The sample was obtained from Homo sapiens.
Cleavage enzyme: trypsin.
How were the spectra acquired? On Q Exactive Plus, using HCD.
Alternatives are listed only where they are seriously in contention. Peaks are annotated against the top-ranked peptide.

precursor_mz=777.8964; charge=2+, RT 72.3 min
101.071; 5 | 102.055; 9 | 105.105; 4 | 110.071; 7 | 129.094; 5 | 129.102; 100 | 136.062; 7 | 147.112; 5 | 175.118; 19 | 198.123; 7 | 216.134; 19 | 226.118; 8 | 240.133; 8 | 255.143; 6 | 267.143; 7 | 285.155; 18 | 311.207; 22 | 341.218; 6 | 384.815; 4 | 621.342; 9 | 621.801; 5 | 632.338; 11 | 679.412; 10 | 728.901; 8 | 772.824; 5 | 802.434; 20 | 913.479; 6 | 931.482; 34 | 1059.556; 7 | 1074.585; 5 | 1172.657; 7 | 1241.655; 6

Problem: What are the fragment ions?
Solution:
175.118: y1 +R
632.338: y5
802.434: y7 +GL
931.482: y8 +E
1172.657: y10 +LK
216.134: b2 +SK
913.479: y8-H2O
621.342: y11-H3PO4^2
198.123: b2-H2O
285.155: b3-H3PO4
728.901: precursor-H3PO4^2
101.071: immonium Q
102.055: immonium E

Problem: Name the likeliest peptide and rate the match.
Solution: SKS(ph)LKEGLTVQER
How sure: 98%

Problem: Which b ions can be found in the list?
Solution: b2.

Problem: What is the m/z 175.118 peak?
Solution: The peak at m/z 175.118 is assigned to y1, which represents the last residue (R), charge 1+.